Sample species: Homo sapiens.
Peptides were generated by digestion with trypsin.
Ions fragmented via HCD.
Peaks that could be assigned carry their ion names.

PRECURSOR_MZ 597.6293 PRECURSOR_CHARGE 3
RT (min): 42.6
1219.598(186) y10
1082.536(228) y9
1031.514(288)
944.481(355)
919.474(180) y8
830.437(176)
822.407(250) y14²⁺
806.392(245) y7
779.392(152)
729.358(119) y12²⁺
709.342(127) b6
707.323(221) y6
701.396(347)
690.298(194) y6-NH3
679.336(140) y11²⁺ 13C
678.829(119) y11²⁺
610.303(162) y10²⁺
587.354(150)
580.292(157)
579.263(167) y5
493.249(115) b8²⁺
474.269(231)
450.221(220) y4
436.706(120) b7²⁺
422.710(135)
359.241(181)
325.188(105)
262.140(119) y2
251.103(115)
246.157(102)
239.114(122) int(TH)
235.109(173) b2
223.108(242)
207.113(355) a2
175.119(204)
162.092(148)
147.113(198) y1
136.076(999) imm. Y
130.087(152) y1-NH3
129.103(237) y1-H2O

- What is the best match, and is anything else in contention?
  {"FSVTHHYLVQESTDK": "firm"}
Probably co-isolated: YSNENLDLAR (2+), giving y1 175.12, y2 246.16, b2 251.10, y3 359.24, y4 474.27, y5 587.35, y6 701.40, y7 830.44, y8 944.48, y9 1031.51